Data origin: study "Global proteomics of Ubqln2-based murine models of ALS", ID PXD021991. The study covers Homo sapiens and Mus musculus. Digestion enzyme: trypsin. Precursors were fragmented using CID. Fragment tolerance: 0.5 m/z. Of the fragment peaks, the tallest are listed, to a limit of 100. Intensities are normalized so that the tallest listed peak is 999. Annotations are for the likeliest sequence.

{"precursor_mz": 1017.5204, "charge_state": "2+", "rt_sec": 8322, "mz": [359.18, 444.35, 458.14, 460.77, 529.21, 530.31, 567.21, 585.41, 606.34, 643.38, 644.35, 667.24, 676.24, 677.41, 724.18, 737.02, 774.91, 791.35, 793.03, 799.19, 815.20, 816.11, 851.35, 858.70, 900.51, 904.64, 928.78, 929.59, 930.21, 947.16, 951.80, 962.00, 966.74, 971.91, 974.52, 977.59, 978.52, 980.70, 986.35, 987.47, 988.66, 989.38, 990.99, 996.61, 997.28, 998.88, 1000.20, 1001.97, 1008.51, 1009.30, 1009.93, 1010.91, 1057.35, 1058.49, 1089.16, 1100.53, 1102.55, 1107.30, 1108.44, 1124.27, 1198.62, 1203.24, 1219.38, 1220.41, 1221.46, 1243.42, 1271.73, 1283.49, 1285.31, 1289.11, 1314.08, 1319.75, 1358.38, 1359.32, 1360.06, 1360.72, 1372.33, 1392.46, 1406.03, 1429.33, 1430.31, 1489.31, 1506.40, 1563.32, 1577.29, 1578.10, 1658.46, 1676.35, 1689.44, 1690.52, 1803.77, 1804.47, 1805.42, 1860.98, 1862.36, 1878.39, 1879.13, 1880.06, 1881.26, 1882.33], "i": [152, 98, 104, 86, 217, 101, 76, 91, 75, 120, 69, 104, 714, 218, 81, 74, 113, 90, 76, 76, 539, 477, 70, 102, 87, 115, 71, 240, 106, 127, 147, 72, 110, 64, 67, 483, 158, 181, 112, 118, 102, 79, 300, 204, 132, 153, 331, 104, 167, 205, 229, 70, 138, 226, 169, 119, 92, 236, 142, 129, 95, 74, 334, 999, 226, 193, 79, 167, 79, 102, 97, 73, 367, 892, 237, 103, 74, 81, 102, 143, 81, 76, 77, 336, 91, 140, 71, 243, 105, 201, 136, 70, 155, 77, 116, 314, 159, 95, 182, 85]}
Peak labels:
m/z 458.14: y4
m/z 676.24: y6
m/z 791.35: y7
m/z 460.77: y8++
m/z 977.59: y9
m/z 1219.38: y11
m/z 359.18: b1
m/z 529.21: b3
m/z 643.38: b4
m/z 815.20: b6
m/z 1057.35: b8
m/z 1243.42: b10
m/z 1358.38: b11
m/z 1429.33: b12
m/z 1008.51: parent-H2O++
m/z 530.31: b3 13C
m/z 677.41: y6 13C
m/z 978.52: y9 13C
m/z 1430.31: b12 13C
Suggested sequence: [TMT6plex]-ELGNGDIEGEDAFLLGR [99%]
Modified residues: a TMT 6/10/11-plex tag on the N-terminus
Formula: C85[13C]4H141N22[15N]O31
Calculated monoisotopic mass: 2033.0268 Da
Precursor error: -0.3 ppm
Explained intensity: 26%
Protein match: Leucine zipper protein 1 (Luzp1, Q8R4U7)
Precursor neutral mass: 2033.026 Da
Order taken from the database: L2-G3, G5-D6, I7-E8, L14-R17